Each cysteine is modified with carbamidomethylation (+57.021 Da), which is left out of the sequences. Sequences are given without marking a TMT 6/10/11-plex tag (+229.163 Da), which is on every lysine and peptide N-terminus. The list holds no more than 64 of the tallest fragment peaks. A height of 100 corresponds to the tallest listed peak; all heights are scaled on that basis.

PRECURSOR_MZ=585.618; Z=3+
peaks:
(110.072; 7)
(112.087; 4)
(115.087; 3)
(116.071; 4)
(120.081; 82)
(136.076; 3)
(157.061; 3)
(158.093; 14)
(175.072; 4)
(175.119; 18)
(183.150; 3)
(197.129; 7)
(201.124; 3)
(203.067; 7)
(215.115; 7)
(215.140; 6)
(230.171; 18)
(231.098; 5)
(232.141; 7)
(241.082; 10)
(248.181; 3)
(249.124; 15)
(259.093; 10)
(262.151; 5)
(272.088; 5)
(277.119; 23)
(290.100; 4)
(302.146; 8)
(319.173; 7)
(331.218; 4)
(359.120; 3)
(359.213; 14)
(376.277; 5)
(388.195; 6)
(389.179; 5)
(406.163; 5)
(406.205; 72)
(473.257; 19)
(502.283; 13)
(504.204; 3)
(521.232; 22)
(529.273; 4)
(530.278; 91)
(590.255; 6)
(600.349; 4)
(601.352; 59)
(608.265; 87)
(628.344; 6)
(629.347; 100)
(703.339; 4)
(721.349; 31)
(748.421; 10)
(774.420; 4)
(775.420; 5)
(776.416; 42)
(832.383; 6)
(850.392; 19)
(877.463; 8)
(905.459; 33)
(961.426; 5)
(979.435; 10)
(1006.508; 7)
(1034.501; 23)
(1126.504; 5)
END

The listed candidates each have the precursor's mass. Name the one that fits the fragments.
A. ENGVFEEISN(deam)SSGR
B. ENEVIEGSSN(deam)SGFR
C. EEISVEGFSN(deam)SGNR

Option A.

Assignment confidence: 0.99
Fragment annotation:
112.087	immonium R-NH3
120.081	immonium F
157.061	int. SS-H2O
158.093	y1-NH3
175.072	int. SS
175.119	y1
201.124	int. IS
203.067	int. SN(deam)
215.115	y2-NH3
230.171	cleaved tag
231.098	int. EE-CO
232.141	y2
241.082	int. EE-H2O
249.124	int. FE-CO
259.093	int. EE
272.088	int. SN(deam)S-H2O
277.119	int. FE
290.100	int. SN(deam)S
302.146	y3-NH3
319.173	y3
331.218	a1
359.213	b1
388.195	y4-H2O
389.179	y4-NH3
406.163	int. FEE
406.205	y4
473.257	b2
502.283	a3
504.204	y5-NH3
521.232	y5
530.278	b3
590.255	y6-H2O
601.352	a4
608.265	y6
629.347	b4
703.339	y7-H2O
721.349	y7
748.421	a5
776.416	b5
832.383	y8-H2O
850.392	y8
877.463	a6
905.459	b6
961.426	y9-H2O
979.435	y9
1006.508	a7
1034.501	b7
1126.504	y10